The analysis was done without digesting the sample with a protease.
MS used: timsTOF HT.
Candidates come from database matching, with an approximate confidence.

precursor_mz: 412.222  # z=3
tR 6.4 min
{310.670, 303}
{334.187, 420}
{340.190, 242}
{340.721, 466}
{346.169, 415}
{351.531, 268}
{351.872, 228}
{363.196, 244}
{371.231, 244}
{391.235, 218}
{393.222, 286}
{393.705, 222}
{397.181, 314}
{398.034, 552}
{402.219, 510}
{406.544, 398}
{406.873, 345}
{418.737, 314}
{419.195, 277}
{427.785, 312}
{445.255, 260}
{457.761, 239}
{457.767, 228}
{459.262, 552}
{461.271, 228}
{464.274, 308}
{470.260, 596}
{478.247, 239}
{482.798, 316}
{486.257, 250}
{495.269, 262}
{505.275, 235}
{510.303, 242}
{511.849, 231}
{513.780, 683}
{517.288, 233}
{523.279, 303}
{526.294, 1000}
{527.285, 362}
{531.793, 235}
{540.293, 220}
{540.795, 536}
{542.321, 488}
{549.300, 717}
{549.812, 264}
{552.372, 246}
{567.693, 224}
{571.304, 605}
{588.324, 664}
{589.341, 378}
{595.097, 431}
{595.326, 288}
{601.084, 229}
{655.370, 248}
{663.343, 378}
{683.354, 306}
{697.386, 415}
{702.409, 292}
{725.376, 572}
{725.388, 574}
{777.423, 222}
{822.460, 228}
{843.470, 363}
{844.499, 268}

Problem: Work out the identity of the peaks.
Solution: y5++ = 363.20, b7-NH3++ = 393.71, b4 = 397.18, b7++ = 402.22, p-NH3+++ = 406.54, y7++ = 470.26, y8++ = 513.78, b9++ = 540.29, y9++ = 549.30, y4-NH3 = 571.30, y4 = 588.32, y5 = 725.39

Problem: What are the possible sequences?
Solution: HASTLHRLYH (prob. 0.99)